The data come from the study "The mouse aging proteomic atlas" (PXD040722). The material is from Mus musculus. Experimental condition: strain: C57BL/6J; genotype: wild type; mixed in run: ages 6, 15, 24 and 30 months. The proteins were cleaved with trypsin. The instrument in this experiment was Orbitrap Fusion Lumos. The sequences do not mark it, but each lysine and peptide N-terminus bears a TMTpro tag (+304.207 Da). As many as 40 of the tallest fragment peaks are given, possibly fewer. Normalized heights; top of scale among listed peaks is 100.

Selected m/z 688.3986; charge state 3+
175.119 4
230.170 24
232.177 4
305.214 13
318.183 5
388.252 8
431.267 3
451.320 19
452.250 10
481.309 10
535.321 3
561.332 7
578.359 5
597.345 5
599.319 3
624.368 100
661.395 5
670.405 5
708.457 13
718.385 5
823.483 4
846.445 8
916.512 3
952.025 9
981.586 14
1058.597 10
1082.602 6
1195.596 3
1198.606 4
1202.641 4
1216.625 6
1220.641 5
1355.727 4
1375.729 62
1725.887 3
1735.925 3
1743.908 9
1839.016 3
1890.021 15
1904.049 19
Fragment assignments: 451.320 y1; 708.457 y4; 823.483 y5; 1082.602 y8; 599.319 y9^2; 981.586 b3; 1355.727 b7; 561.332 b5-H2O^2; 305.214 whole tag
Match: EKDGTTDSGIK, 0.99
Explained intensity: 19%; Bond coverage: 5 of 10; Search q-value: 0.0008; Protein's organism: Mus musculus; Residues the ladder does not order: E1-K2, G4-T6, S8-I10